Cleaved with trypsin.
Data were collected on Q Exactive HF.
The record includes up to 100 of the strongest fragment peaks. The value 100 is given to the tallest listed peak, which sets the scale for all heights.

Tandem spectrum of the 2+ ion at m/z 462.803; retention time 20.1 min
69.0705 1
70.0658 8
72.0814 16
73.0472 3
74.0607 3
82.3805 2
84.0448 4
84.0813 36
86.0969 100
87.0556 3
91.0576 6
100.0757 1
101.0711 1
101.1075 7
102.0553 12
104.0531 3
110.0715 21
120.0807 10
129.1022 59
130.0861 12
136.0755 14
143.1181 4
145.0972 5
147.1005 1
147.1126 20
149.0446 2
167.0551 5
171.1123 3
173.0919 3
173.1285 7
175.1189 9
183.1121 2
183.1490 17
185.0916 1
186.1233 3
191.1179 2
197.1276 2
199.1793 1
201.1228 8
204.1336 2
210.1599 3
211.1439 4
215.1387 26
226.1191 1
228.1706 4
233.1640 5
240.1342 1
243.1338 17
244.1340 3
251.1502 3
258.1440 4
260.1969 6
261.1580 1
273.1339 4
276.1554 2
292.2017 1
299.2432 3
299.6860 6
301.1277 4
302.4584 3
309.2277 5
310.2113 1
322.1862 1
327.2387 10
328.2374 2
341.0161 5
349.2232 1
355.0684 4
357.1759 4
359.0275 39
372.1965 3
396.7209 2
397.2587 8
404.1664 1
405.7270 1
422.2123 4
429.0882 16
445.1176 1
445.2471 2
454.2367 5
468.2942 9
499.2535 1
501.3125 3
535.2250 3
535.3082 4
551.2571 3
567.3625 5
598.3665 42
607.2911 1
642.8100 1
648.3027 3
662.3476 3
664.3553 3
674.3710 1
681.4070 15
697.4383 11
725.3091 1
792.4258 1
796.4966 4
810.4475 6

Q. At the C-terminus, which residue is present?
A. R = arginine.

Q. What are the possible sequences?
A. KVVPGAVVR (99%)

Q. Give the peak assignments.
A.
- 598.3665: y6
- 84.0813: K-17 immonium
- 72.0814: V immonium
- 697.4383: y7
- 327.2387: b3
- 175.1189: y1
- 70.0658: P immonium
- 101.1075: a1
- 299.6860: y6^2
- 309.2277: b3-18
- 211.1439: b2-17
- 228.1706: b2
- 796.4966: y8
- 299.2432: a3
- 210.1599: b2-18
- 501.3125: y5
- 204.1336: b4-17^2
- 310.2113: b3-17
- 349.2232: y7^2